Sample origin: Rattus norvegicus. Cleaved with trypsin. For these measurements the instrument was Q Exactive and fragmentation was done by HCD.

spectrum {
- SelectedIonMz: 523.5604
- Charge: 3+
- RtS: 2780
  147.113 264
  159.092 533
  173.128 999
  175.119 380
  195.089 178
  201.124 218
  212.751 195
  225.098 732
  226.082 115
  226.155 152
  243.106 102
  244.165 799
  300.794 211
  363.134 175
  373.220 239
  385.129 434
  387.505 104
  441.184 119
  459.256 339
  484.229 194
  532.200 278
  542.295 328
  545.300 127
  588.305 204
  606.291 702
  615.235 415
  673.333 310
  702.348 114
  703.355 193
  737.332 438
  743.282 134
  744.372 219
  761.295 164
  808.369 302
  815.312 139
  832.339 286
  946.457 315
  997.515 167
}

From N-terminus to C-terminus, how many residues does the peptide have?
13 residues in total.

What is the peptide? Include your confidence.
{"SHC(+57.02)FTQAMM(+15.99)SQPK": 0.98}

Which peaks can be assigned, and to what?
y1 = 147.11 | y2 = 244.17 | y4 = 459.26 | y5 = 606.29 | y6 = 737.33 | y7 = 808.37 | b2 = 225.10 | b3 = 385.13 | b4 = 532.20 | b7 = 832.34 | y2-H2O = 226.16 | y5-CH4SO = 542.30 | y6-CH4SO = 673.33 | y7-CH4SO = 744.37 | b5-H2O = 615.24 | b7-NH3 = 815.31 | int M(+15.99)SQ = 363.13